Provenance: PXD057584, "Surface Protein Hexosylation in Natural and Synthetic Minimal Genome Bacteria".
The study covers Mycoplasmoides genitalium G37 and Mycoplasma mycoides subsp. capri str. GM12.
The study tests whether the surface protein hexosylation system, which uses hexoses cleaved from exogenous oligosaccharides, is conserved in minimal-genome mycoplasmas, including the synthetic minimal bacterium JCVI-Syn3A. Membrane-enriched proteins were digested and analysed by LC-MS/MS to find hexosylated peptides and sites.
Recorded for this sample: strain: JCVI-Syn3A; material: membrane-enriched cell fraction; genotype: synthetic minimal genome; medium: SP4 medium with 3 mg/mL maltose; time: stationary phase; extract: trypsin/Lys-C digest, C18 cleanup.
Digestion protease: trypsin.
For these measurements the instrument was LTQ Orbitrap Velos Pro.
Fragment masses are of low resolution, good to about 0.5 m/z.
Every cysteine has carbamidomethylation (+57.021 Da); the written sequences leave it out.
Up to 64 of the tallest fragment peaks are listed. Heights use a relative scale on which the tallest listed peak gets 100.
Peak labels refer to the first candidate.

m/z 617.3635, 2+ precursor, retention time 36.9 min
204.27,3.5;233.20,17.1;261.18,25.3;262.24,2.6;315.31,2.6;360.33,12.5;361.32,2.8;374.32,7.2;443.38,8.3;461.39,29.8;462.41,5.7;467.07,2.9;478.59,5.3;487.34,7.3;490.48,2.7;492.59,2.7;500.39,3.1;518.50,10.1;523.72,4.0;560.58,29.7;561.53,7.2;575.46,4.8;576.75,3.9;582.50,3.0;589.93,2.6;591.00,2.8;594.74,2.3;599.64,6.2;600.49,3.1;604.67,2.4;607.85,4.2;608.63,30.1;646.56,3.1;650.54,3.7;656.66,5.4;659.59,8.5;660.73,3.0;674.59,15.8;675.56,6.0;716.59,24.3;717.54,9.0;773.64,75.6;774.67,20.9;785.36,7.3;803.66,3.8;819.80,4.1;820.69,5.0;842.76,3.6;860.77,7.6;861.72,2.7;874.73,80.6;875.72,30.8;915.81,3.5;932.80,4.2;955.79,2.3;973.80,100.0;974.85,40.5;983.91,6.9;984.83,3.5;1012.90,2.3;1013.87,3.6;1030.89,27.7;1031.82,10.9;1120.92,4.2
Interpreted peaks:
y2 +GK	204.27
y4 +GL	374.32
y6 +VS	560.58
y7 +V	659.59
y8 +G	716.59
y9 +G	773.64
y10 +T	874.73
y11 +V	973.80
y12 +F	1120.92
b2 +IF	261.18
b3 +V	360.33
b5 +TG	518.50
b6 +G	575.46
b7 +V	674.59
b9 +VS	860.77
b11 +GL	1030.89
y11-H2O	955.79
b5-H2O	500.39
b7-H2O	656.66
b9-H2O	842.76
b11-H2O	1012.90
a2	233.20
a5	490.48
a7	646.56
b4-H2O or y5-H2O	443.38
y5 or b4	461.39
parent-H2O^2+	608.63
b3 M+1	361.32
y6 M+1	561.53
y7 M+1	660.73
b7 M+1	675.56
y8 M+1	717.54
y9 M+1	774.67
b9 M+1	861.72
y10 M+1	875.72
y11 M+1	974.85
b11 M+1	1031.82
Plausible peptides:
#1 IFVTGGVVSGLGK [0.99]
PTMs: none | Elemental formula: C57H96N14O16 | Theoretical neutral mass: 1232.7129 Da | Error: -0.3 ppm | Matched intensity: 86% | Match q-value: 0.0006 | Protein: CTP synthase (pyrG, Q6MUA3) | Neutral mass: 1232.712 Da | Residues whose order the peaks leave open: V8-S9, G10-L11, G12-K13